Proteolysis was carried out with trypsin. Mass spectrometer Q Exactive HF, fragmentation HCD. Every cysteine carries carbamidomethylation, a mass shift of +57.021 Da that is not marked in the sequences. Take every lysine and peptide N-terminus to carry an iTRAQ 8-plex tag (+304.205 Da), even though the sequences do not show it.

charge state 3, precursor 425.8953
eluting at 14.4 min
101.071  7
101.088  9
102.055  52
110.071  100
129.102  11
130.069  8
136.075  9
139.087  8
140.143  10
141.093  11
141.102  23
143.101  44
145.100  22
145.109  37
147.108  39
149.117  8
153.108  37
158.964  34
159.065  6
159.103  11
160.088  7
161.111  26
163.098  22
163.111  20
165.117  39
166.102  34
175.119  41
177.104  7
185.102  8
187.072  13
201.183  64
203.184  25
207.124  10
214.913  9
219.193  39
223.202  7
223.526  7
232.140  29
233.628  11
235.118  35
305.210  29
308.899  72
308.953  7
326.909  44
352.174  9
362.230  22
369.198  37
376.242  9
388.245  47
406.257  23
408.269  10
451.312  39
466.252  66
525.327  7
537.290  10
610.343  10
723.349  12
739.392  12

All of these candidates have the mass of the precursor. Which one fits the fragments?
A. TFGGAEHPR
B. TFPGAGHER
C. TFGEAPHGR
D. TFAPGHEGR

Answer: C
b and y ions matched to peaks: 4 for A, 3 for B, 11 for C and 4 for D.

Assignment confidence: secure, 99%
Annotation:
* 102.055 = immonium E
* 110.071 = immonium H
* 175.119 = y1
* 185.102 = y3(2+)
* 232.140 = y2
* 233.628 = y4(2+)
* 305.210 = whole tag
* 352.174 = y3-NH3
* 369.198 = y3
* 406.257 = b1
* 466.252 = y4
* 525.327 = a2
* 537.290 = y5
* 610.343 = b3
* 723.349 = y7
* 739.392 = b4